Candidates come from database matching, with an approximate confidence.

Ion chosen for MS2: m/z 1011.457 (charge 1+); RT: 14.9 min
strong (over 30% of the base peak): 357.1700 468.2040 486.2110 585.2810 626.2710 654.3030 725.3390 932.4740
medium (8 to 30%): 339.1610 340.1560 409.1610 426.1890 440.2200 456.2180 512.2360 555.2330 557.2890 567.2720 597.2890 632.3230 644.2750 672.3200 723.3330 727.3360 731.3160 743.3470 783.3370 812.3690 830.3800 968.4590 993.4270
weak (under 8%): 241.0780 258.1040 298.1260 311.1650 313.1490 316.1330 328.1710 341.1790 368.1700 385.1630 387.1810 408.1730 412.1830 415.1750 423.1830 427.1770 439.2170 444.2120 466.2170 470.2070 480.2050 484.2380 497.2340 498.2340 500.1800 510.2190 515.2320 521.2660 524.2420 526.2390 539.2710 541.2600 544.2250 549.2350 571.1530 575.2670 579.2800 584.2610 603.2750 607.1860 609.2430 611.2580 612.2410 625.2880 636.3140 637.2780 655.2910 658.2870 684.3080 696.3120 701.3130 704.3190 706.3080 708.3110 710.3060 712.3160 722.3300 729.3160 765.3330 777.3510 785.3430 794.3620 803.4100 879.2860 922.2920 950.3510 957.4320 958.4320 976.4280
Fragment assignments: 258.1040 int QE | 340.1560 y_3 | 357.1700 b_3 | 387.1810 int EVSA | 409.1610 y_4-18 | 427.1770 y_4 | 468.2040 b_4-18 | 486.2110 b_4 | 526.2390 y_5 | 557.2890 a_5 | 567.2720 b_5-18 | 585.2810 b_5 | 637.2780 y_6-18 | 654.3030 b_6-18 | 655.2910 y_6 | 672.3200 b_6 | 725.3390 b_7-18 | 743.3470 b_7 | 765.3330 y_7-18 | 783.3370 y_7 | 812.3690 b_8-18 | 830.3800 b_8 | 993.4270 prec-18
Call: EVQEVSASY (confidence 0.99)
Theoretical neutral mass: 1010.4557 Da
Explained intensity: 51%
Backbone bonds with an ion: 7 of 8
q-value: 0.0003
Source protein: E3 SUMO-protein ligase PIAS1 (PIAS1, O75925)
Protein's organism: Homo sapiens
Observed mass: 1010.450 Da
Residues whose order the peaks leave open: E1-V2

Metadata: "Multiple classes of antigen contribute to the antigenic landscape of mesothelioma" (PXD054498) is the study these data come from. The sample under study is from Homo sapiens. The study maps the HLA class I immunopeptidome of mesothelioma to find candidate vaccine antigens such as cancer-testis antigens, endogenous retrovirus peptides and modified peptides. This deposit holds four pleural effusion cell samples, one per patient with epithelioid mesothelioma, each analysed once; there is no control group. Sample conditions: material: pleural effusion cells; clinical group: epithelioid malignant pleural mesothelioma; extract: HLA class I peptides (W6/32 immunoprecipitation). A protease was not used on the sample before the peptides were measured. Mass spectrometer: Bruker Daltonics timsTOF series.